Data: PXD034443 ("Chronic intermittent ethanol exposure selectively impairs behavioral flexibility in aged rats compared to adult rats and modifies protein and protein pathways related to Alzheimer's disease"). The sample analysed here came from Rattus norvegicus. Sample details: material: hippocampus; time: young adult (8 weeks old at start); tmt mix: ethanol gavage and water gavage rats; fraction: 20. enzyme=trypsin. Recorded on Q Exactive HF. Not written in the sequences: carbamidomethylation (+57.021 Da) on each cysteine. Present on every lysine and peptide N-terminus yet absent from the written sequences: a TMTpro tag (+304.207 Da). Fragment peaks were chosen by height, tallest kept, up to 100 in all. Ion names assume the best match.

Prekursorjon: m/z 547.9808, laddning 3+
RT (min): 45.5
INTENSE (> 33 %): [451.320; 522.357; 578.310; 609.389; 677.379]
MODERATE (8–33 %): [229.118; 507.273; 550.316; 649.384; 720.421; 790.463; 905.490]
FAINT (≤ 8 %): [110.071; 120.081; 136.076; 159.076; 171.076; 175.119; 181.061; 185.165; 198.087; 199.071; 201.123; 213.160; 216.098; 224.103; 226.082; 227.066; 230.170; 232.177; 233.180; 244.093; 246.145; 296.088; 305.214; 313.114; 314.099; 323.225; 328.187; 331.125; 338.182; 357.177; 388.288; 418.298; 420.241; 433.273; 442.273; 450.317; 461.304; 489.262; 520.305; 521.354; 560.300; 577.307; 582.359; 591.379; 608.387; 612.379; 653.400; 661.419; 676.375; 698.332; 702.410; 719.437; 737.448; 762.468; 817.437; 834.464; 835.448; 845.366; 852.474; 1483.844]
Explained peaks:
internal-SA 159.08
internal-VL-CO 185.17
internal-QS-H2O 198.09
internal-LD-CO 201.12
internal-VL 213.16
internal-QS 216.10
internal-LD 229.12
internal-DQ 244.09
intact tag 305.21
internal-DQS-H2O 313.11
internal-VLD 328.19
internal-DQS 331.13
internal-LDQ 357.18
b1 420.24
y1 451.32
b2-H2O 489.26
b2 507.27
y2 522.36
a3 550.32
b3-H2O 560.30
b3 578.31
y3-H2O 591.38
y3 609.39
a4 649.38
b4 677.38
y4-H2O 719.44
y4-NH3 720.42
y4 737.45
a5 762.47
b5 790.46
y5-H2O 834.46
y5-NH3 835.45
y5 852.47
b6 905.49
Proposed peptide: DSAVLDQSAK
Est. probability: 99%
Not ruled out: nothing close
Modifications: only the fixed ones
Formula: C58[13C]14H122N14[15N]4O24
Error: -1.5 ppm
Share of listed intensity explained: 84%
Backbone bonds with an ion: 9 of 9